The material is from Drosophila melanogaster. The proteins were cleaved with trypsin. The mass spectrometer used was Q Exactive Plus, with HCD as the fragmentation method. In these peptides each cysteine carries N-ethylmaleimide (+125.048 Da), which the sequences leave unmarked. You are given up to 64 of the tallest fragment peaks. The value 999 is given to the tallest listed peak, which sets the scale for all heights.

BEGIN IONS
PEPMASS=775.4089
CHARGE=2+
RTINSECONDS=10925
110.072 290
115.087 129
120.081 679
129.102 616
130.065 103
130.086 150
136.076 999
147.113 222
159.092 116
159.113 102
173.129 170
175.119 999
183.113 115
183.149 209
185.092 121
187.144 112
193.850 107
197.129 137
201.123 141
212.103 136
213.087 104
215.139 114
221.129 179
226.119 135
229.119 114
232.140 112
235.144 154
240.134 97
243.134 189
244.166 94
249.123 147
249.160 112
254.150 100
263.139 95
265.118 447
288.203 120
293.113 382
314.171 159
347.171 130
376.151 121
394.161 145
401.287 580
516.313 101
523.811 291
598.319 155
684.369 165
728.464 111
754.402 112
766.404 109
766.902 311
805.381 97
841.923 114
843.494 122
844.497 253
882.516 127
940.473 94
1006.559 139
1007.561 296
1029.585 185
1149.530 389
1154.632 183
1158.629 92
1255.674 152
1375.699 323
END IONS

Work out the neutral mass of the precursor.
By the relation M = (m/z − 1.00728) × 2, M is 1548.803 Da.

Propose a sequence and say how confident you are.
GGPYEFNLRDILR
Certainty: high, 99%

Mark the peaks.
[(175.119, "y1"), (288.203, "y2"), (401.287, "y3"), (516.313, "y4"), (523.811, "y8^2+"), (212.103, "b3"), (1149.530, "b10"), (1375.699, "b12"), (882.516, "y7-NH3"), (1029.585, "y8-NH3"), (1158.629, "y9-NH3"), (766.404, "prec-H2O^2+"), (766.902, "prec-NH3^2+"), (201.123, "DI-CO internal"), (229.119, "DI internal"), (265.118, "YE-CO internal"), (293.113, "YE internal"), (120.081, "F immonium"), (136.076, "Y immonium")]